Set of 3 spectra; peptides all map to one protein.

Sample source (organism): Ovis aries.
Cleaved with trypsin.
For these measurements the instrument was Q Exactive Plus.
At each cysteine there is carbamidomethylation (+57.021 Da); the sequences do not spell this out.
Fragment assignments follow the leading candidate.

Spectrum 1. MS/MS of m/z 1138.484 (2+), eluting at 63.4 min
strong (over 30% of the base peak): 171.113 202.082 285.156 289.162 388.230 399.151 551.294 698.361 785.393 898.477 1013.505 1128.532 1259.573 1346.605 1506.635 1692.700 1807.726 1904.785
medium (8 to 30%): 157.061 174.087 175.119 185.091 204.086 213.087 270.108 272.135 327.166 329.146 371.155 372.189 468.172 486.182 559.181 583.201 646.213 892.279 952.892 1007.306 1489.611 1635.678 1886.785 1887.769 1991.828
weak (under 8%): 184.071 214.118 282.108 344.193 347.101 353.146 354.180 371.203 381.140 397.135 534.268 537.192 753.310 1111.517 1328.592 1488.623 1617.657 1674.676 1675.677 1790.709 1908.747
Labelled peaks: b2 171.113, internal NS-CO 174.087, y1 175.119, internal NS-H2O 184.071, internal SP 185.091, internal NS 202.082, internal PD 213.087, internal VN 214.118, internal PDG 270.108, y2-NH3 272.135, b3 285.156, y2 289.162, a4 344.193, internal GEC 347.101, b4-H2O 354.180, y3-NH3 371.203, b4 372.189, y3 388.230, internal PDGE 399.151, y4-NH3 534.268, y4 551.294, internal PDGEC 559.181, internal PDGECS 646.213, y5 698.361, b8-NH3 753.310, y6 785.393, y7 898.477, y16²⁺ 952.892, y8 1013.505, y9 1128.532, y10 1259.573, y11-H2O 1328.592, y11 1346.605, y12-H2O 1488.623, y12-NH3 1489.611, y12 1506.635, y13-H2O 1617.657, y13 1635.678, y14-H2O 1674.676, y14-NH3 1675.677, y14 1692.700, y15-NH3 1790.709, y15 1807.726, y16 1904.785
Proposed peptide: AVNSPDGECSMDDLSFYVNR
Estimated confidence: 99%
Other contenders: n/a

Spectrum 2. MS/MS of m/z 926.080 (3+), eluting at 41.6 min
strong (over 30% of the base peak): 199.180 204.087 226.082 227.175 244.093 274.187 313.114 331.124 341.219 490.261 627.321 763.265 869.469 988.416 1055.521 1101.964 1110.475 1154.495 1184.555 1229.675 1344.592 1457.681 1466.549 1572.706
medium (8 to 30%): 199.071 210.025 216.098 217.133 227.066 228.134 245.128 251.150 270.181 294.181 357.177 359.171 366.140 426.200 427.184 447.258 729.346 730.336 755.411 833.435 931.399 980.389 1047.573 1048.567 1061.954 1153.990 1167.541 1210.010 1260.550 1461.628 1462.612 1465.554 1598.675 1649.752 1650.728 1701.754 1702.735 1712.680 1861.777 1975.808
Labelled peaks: a2 199.180, internal NE-CO 216.098, internal PF-CO 217.133, internal NE-H2O 226.082, b2 227.175, internal LN 228.134, internal NE 244.093, internal PF 245.128, y2 274.187, internal NES-H2O 313.114, internal NES 331.124, b3 341.219, internal LNE 357.177, internal PFN 359.171, y4 490.261, y5 627.321, y12²⁺ 729.346, y6 755.411, y7 869.469, y15²⁺ 931.399, y16²⁺ 988.416, y9 1055.521, y17²⁺ 1061.954, y18-NH3²⁺ 1101.964, y18²⁺ 1110.475, y19²⁺ 1153.990, y19²⁺+i 1154.495, y10-NH3 1167.541, y10 1184.555, y20-NH3²⁺ 1210.010, y11 1344.592, y12 1457.681, y13 1572.706, y14 1701.754, y15 1861.777, y16 1975.808
Proposed peptide: LLNESPFNCEDLCEGENKHSEVR
Estimated confidence: 99%
Other contenders: n/a

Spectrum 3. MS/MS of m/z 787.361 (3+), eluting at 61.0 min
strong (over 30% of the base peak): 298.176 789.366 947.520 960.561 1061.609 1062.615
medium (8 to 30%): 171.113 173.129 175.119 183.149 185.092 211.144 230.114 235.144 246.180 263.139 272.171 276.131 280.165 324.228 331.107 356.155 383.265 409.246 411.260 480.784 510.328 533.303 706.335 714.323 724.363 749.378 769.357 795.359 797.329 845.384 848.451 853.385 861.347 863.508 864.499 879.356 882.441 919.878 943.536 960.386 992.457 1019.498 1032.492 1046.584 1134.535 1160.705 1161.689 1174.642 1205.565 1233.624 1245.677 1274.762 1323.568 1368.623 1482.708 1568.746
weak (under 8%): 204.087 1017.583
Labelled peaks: a2 183.149, b2 211.144, y2 246.180, b3-H2O 280.165, b3 298.176, internal PSGN 356.155, y3 409.246, y6 769.357, b15²⁺ 853.385, y7 882.441, b9 992.457, y8 1019.498, y9 1134.535, y10 1205.565, b12-H2O 1323.568, y11 1368.623, y13 1568.746
Proposed peptide: LPSGNCYSIYADHLNMDYVK
Estimated confidence: 99%
Other contenders: n/a
Another precursor seems to contribute: SPLLVTPPGPLPQVR, charge 2, m/z 785.97; its peaks: y1 175.119, b2 185.092, b4 411.260, b5 510.328, y8 863.508, y9 960.561, y10 1061.609

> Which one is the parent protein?
Uncharacterized protein (JEQ12_019975, A0A6P3TAY9).

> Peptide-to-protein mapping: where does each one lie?
LPSGNCYSIYADHLNMDYVK (153-172), AVNSPDGECSMDDLSFYVNR (207-226), LLNESPFNCEDLCEGENKHSEVR (640-662).

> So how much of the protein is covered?
Covered residues: 63/860 (7%).